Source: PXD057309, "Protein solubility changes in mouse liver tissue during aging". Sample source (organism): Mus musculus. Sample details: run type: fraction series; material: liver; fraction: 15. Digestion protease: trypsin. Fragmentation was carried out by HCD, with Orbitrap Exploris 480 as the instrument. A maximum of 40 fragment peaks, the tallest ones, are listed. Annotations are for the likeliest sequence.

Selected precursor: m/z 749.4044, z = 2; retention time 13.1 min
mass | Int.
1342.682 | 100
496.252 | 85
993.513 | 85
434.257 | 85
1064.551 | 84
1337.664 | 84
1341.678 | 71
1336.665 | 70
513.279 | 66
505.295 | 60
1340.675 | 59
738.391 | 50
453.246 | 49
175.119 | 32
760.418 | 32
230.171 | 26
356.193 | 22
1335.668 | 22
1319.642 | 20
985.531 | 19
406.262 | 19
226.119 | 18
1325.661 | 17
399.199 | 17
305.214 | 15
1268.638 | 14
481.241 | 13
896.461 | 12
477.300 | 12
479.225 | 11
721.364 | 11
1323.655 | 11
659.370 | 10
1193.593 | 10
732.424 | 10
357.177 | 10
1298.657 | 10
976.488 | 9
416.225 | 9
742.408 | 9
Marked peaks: 175.119 = y1 +R; 416.225 = y4 +PGS; 513.279 = y5 +P; 738.391 = y7 +PQ; 896.461 = y9 +GT; 993.513 = y10 +P; 1064.551 = y11 +A; 434.257 = b1 +(tmtpro)-E; 505.295 = b2 +A; 659.370 = b4 +PG; 760.418 = b5 +T; 985.531 = b7 +PQ; 399.199 = y4-NH3; 496.252 = y5-NH3; 721.364 = y7-NH3; 976.488 = y10-NH3; 742.408 = b5-H2O; 406.262 = a1; 477.300 = a2; 732.424 = a5; 226.119 = int(PQ); 481.241 = int(PGTPQ); 305.214 = tag ion
ID: (tmtpro)-EAPGTPQPPGSR (almost certain)
Modifications: a TMTpro tag on the N-terminus
Precursor error: +2.3 ppm
Matched intensity: 56%
Cleavages seen: 8 of 11
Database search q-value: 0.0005
Observed mass: 1496.794 Da